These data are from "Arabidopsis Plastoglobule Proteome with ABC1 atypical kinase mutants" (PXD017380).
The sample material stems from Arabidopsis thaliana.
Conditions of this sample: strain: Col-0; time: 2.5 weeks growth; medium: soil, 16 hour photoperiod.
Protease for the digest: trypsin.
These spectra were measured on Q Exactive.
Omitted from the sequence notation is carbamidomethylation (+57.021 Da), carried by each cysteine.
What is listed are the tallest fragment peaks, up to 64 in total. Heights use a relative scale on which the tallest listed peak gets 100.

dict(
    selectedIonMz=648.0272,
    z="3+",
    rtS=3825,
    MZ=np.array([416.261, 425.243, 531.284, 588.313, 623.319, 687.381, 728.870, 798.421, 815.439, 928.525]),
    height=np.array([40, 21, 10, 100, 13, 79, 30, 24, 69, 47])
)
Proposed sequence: EVTIVNTGTVLQVGDGIAR (confidence 90%)
Modified residues: none; Formula: C83H144N24O29; Calculated mass: 1941.0531 Da; Mass error: +3.4 ppm; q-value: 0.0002; From protein: ATP synthase subunit alpha, chloroplastic (atpA, P56757); Location: 23-41; Taxon: Arabidopsis thaliana; Precursor neutral mass: 1941.060 Da; Stretches of unproven order: E1-V10, G16-R19
Fragment ions:
y6: 588.313
y7: 687.381
y8: 815.439
y9: 928.525
y4: 416.261
y8-NH3: 798.421
b4-H2O: 425.243
y5: 531.284